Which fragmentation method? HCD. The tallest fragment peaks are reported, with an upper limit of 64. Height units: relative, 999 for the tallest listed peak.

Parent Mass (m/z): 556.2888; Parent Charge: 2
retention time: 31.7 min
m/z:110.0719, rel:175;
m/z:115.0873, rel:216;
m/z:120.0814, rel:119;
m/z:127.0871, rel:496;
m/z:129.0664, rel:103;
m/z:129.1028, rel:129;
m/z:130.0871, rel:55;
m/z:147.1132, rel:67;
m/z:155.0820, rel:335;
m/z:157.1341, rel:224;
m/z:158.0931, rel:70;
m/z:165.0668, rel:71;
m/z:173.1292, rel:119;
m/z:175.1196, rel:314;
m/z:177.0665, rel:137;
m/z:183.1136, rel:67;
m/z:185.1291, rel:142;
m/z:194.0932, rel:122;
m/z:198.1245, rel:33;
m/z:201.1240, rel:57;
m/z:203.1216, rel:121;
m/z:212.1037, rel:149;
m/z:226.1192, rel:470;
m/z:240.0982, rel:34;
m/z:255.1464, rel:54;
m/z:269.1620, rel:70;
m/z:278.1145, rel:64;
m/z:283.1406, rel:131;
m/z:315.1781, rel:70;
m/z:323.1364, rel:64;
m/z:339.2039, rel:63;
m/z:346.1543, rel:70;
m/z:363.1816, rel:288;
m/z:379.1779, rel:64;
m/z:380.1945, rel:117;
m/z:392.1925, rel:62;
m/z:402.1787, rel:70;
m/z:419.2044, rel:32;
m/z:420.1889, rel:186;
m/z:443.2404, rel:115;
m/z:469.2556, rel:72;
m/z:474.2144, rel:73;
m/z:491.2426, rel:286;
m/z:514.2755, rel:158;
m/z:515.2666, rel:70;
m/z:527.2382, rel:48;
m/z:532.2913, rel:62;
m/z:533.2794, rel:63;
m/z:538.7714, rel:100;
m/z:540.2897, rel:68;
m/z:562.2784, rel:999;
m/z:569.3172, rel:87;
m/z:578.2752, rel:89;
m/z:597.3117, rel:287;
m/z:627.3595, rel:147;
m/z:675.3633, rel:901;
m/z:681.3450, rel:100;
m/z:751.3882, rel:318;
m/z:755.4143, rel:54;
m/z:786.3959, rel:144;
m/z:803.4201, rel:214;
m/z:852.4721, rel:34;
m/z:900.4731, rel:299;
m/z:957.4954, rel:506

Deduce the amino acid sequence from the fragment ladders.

Precursor at m/z 556.2888 and 2+, hence neutral mass 1110.563 Da.

Start at 19.018 (water plus a proton) and follow the y series from the C-terminus:
y1 175.1196: +156.1018 = R
y3 363.1816: +188.0620 = a gap consistent with G + M, or S + T
y4 491.2426: +128.0610 = Q
y5 562.2784: +71.0358 = A
y6 675.3633: +113.0849 = L/I
y7 803.4201: +128.0568 = Q
y8 900.4731: +97.0530 = P
y9 957.4954: +57.0223 = G
Last y ion to whole peptide (MH+): 154.07 = a gap consistent with G + P

b-ion series, N-terminus onward, starting at 1.007 (a proton):
b2 155.0820: +154.0747 = a gap consistent with G + P
b3 212.1037: +57.0217 = G

Putting the steps together: [154.0747]GPQLAQ[188.0620]R. This is not a full sequence. I and L are not distinguished.

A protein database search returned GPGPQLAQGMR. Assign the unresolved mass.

Gap 154.0747 -> GP (154.074)
Gap 188.0620 -> GM (188.062)
Peptide mass: 1110.560 Da (calculated).

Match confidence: confident, 99%
Fragment assignments: a2 127.0871, b2 155.0820, internal-LA-CO 157.1341, y1-NH3 158.0931, y1 175.1196, internal-LA 185.1291, b3-H2O 194.0932, internal-PQ-CO 198.1245, b3 212.1037, internal-PQ 226.1192, internal-GPQ 283.1406, internal-PQL 339.2039, y3-NH3 346.1543, y3 363.1816, internal-PGPQ 380.1945, b5-H2O 419.2044, b5-NH3 420.1889, y4-NH3 474.2144, y4 491.2426, b6-H2O 532.2913, y5 562.2784, y6 675.3633, y7-NH3 786.3959, y7 803.4201, y8 900.4731, y9 957.4954